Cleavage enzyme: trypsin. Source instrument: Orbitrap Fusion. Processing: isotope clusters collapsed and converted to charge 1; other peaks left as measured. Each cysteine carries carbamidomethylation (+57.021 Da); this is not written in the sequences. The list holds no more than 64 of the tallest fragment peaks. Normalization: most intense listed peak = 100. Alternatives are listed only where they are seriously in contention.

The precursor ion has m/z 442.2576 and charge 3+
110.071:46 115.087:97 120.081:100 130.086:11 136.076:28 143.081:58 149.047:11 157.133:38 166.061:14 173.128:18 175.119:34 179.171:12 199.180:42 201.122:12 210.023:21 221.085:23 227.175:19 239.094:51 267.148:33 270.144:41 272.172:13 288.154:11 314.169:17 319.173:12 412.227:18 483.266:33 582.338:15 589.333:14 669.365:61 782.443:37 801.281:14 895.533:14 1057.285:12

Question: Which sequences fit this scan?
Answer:
1) AASSLLLSVAHAGK [0.99]

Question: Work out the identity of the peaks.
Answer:
y4 412.227
y5 +A 483.266
y6 +V 582.338
y7 +S 669.365
y8 +L 782.443
y9 +L 895.533
b2 +AA 143.081
y1-NH3 130.086
a2 115.087
internal-SSL-H2O 270.144
internal-SSL 288.154
immonium H 110.071

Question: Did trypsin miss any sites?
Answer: Count: 0.

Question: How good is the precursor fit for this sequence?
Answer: Taking 442.2576 as the calculated m/z, the error equals -0.1 ppm.

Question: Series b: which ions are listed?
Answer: b2.